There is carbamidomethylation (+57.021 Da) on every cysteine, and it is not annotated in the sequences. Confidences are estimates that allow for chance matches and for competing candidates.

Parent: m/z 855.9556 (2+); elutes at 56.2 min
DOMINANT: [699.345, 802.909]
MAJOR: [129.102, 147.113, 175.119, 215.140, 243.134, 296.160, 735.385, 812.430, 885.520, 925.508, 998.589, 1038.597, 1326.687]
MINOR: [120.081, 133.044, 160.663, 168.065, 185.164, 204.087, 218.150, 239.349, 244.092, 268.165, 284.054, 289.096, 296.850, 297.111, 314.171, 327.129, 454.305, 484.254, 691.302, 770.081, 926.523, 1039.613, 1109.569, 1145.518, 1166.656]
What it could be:
  ELAACQLLISQHEAK [99%]
Modified residues: only the fixed ones
Monoisotopic mass: 1709.8771 Da
Precursor mass error: +11.4 ppm
Explained intensity: 48%
Cleavages seen: 11 of 14
Order not shown by the fragments: E1-L2, S10-Q11, H12-E13
Peaks accounted for: 129.102 is y1-H2O, 133.044 is imm C(cam), 147.113 is y1, 215.140 is a2, 218.150 is y2, 243.134 is b2, 289.096 is int CQ, 296.160 is b3-H2O, 314.171 is b3, 484.254 is y4, 699.345 is y6, 812.430 is y7, 925.508 is y8, 1038.597 is y9, 1166.656 is y10, 1326.687 is y11

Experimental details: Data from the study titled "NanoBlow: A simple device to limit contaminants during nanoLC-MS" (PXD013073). Sample species: Mus musculus. The sample: material: brain tryptic digest; dose: 100 ng peptide injected. The enzyme used for digestion was trypsin. For these measurements the instrument was Q Exactive and fragmentation was done by HCD.